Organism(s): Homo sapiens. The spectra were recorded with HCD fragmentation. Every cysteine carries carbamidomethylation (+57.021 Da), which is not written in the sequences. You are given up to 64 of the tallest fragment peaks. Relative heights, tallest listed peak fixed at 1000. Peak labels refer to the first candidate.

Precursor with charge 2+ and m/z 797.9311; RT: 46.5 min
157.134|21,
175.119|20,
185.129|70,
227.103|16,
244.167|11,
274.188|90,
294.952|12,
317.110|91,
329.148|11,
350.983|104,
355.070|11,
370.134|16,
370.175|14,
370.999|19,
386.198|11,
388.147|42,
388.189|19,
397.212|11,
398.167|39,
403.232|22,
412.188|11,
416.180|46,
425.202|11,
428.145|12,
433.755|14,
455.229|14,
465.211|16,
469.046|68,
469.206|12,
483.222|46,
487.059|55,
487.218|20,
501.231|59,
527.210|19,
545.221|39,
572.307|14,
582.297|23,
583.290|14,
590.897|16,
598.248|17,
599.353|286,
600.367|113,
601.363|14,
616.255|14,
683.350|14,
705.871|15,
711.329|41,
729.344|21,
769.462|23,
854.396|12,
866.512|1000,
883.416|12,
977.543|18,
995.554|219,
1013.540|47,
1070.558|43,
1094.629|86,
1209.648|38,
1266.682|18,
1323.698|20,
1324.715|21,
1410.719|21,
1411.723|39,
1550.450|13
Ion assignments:
y8: 866.51
y5: 599.35
y9: 995.55
internal SGGD: 317.11
y2: 274.19
y10: 1094.63
b2: 185.13
b6: 501.23
b6-18: 483.22
b8-18: 711.33
y11: 1209.65
y7: 769.46
b7-18: 582.30
y3: 403.23
a2: 157.13
b8: 729.34
y14: 1410.72
y13: 1323.70
y1: 175.12
y9-18: 977.54
y12: 1266.68
internal EP: 227.10
y14^2: 705.87
y8^2: 433.76
b10: 883.42
a3: 244.17
internal EPGL: 397.21
b5: 386.20
internal GGDV: 329.15
Candidate: LASGGDVEPGLPVEVR, near certain, 99%
Mods: none; Elemental formula: C69H115N19O24; Theoretical neutral mass: 1593.8362 Da; Explained intensity: 70%; Organism: Homo sapiens; Observed mass: 1593.848 Da